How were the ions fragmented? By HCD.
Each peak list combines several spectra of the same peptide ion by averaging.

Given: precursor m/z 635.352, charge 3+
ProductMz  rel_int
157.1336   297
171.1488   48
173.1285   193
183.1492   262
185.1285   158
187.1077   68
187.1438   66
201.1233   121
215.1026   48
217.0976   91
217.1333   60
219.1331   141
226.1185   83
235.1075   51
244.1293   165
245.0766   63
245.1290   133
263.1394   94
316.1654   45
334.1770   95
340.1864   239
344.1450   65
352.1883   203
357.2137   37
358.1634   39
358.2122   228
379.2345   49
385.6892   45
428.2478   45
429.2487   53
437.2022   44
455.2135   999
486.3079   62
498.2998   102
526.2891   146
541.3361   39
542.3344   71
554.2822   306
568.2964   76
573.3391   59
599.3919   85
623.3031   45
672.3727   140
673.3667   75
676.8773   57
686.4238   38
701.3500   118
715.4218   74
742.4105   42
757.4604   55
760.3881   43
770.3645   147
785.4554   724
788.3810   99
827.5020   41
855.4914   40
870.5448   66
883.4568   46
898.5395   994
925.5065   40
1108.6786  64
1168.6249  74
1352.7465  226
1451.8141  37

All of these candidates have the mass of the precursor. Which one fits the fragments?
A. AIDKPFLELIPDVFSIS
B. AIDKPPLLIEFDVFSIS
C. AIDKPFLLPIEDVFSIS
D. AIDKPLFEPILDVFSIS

C fits best.

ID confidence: 0.99
Fragment ions: [(157.1336, "a2"), (185.1285, "b2"), (201.1233, "y2-H2O"), (219.1331, "y2"), (316.1654, "VFS-H2O internal"), (334.1770, "VFS internal"), (340.1864, "PIE internal"), (344.1450, "EDV internal"), (357.2137, "IDK internal"), (358.1634, "IED internal"), (358.2122, "PFL internal"), (428.2478, "b4"), (455.2135, "PIED internal"), (486.3079, "KPFL internal"), (498.2998, "b9^2"), (554.2822, "PIEDV internal"), (672.3727, "b6"), (673.3667, "b6 M+1"), (676.8773, "b12^2"), (701.3500, "PIEDVF internal"), (757.4604, "a7"), (785.4554, "b7"), (870.5448, "a8"), (898.5395, "b8"), (1108.6786, "b10"), (1352.7465, "b12"), (1451.8141, "b13")]